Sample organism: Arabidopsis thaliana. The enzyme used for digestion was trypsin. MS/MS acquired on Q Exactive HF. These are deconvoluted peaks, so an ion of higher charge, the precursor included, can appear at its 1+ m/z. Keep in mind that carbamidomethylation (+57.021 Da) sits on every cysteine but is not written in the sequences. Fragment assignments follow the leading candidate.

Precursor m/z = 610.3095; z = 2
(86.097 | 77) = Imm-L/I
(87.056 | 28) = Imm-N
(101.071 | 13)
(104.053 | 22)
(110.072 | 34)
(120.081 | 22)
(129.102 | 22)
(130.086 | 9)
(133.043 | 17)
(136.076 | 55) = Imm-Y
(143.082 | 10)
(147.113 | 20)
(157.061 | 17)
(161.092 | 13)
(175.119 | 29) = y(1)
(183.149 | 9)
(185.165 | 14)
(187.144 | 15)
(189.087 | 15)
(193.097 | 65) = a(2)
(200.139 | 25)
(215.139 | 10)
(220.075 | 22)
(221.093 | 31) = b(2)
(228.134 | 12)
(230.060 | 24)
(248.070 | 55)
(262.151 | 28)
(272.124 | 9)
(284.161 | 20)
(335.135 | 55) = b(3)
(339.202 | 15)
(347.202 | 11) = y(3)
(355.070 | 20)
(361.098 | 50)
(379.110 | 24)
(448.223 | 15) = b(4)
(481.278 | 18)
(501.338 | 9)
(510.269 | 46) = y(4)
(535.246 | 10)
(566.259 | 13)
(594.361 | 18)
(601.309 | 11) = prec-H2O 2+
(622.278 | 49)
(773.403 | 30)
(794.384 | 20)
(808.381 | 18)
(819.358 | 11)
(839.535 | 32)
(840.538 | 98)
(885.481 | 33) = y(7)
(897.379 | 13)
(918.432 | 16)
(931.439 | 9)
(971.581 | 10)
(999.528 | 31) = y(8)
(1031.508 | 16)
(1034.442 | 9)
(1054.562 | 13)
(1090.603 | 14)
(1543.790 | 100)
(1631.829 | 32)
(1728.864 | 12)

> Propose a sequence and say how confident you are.
GYNLYVYATR
Assignment confidence: 0.98
Next best: none

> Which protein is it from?
F-box protein (DUF295) (ATFDB2, Q9SXC7), residues 228 to 237; it is shared, with other genes numbering 8.